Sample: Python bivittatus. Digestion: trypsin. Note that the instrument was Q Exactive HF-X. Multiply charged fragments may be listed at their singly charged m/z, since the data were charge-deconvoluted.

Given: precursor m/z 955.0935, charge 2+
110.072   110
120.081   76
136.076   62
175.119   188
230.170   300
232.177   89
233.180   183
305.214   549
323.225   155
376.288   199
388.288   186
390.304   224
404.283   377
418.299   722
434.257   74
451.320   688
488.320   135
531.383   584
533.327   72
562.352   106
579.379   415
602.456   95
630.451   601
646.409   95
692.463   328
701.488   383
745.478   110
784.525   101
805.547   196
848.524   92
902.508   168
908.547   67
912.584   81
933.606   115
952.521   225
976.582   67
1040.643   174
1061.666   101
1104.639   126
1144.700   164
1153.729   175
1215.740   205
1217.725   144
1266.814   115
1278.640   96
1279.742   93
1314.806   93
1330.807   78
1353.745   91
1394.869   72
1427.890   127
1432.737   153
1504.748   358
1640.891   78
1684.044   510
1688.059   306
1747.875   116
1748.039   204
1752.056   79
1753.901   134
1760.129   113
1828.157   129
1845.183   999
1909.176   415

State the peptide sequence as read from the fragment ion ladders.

With m/z 955.0935 and charge 2+, the precursor has a neutral mass of 1908.172 Da.

Reading from the C-terminal end, the y series starts at water plus a proton (19.018):
y1 451.320: +432.302 = K(+304.21)
y2 579.379: +128.059 = Q
y3 692.463: +113.084 = L/I
y4 805.547: +113.084 = L/I
y5 933.606: +128.059 = Q
y6 1061.666: +128.060 = Q
y8 1279.742: +218.076 = tentatively A + M(+15.99), or M + S, order unknown
Subtract the last y ion from the whole peptide (MH+): 629.44 = a gap, left open

b series from the N-terminal end, starting value H+ (1.007):
b1 418.299: +417.292 = L/I with the terminal +304.21
b2 531.383: +113.084 = L/I
b3 630.451: +99.068 = V
b4 701.488: +71.037 = A
b5 848.524: +147.036 = M(+15.99)
b6 976.582: +128.058 = Q
b7 1104.639: +128.057 = Q
b8 1217.725: +113.086 = L/I
b9 1330.807: +113.082 = L/I
From the end of the b ladder to the whole peptide (MH+, less water): 560.36 = tentatively K(+304.21) + Q, order unknown

It matches [+304.2071]-LLVAM[+15.9949]QQLLQK[+304.2071], which is 1908.173 Da by calculation. The masses do not tell L from I, so that choice is not read from the ladders.

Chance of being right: 0.99
Interpreted peaks: 418.299 = b1, 451.320 = y1, 630.451 = b3, 531.383 = b2, 305.214 = whole tag, 1909.176 = precursor, 579.379 = y2, 701.488 = b4, 692.463 = y3, 390.304 = a1, 1215.740 = y8-CH4SO, 805.547 = y4, 1153.729 = b8-CH4SO, 1040.643 = b7-CH4SO, 1144.700 = y7-CH4SO, 1217.725 = b8, 1427.890 = y10-CH4SO, 1104.639 = b7, 933.606 = y5, 1266.814 = b9-CH4SO, 562.352 = y2-NH3, 784.525 = b5-CH4SO, 1061.666 = y6, 602.456 = a3, 1279.742 = y8, 1314.806 = y9-CH4SO, 848.524 = b5, 912.584 = b6-CH4SO, 1330.807 = b9, 1394.869 = b10-CH4SO, 976.582 = b6